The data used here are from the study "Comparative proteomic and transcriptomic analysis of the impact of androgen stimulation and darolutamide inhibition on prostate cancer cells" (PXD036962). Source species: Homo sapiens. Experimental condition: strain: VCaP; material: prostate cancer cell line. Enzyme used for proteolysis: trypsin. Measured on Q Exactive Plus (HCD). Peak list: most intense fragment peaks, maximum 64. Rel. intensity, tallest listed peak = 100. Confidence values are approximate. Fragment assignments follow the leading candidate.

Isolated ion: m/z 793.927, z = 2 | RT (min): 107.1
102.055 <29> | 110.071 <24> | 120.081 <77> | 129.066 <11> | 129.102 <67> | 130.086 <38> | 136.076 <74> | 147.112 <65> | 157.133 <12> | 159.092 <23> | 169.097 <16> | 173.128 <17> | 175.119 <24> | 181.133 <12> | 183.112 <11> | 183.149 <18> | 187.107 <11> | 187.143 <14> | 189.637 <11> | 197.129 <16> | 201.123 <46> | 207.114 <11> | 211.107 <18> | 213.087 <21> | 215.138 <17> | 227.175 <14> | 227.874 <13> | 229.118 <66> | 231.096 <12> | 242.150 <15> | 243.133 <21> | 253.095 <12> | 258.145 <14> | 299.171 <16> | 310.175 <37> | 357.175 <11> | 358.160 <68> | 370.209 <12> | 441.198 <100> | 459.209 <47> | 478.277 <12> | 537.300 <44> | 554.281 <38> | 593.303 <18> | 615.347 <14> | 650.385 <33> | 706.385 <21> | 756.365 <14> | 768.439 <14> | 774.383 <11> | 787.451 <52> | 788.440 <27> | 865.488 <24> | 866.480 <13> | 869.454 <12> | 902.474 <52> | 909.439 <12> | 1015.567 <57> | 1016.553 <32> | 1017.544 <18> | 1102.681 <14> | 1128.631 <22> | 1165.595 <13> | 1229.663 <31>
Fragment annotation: 147.112 y1+, 310.175 y2+, 537.300 y5+, 650.385 y6+, 787.451 y7+, 902.474 y8+, 1015.567 y9+, 1128.631 y10+, 615.347 y11++, 229.118 b2+, 358.160 b3+, 459.209 b4+, 554.281 b10++, 129.102 y1-H2O+, 130.086 y1-NH3+, 211.107 b2-H2O+, 441.198 b4-H2O+, 201.123 a2+, 187.143 internal TL-CO, 197.129 internal TL-H2O, 213.087 internal ET-H2O, 215.138 internal TL, 227.175 internal LL, 231.096 internal ET, 243.133 internal LE, 253.095 internal DH, 102.055 imm. E, 110.071 imm. H, 136.076 imm. Y
ID: (fo)-SLETLLDHLGGLYK [0.90]
PTMs: formylation on the N-terminus; Molecular formula: C72H115N17O23; Intensity explained: 64%; Bonds covered: 11 of 13; From protein: Mediator of RNA polymerase II transcription subunit 23 (MED23, Q9ULK4); Position in protein: 983-996; Observed mass: 1585.839 Da; Order not shown by the fragments: S1-L2, G11-L12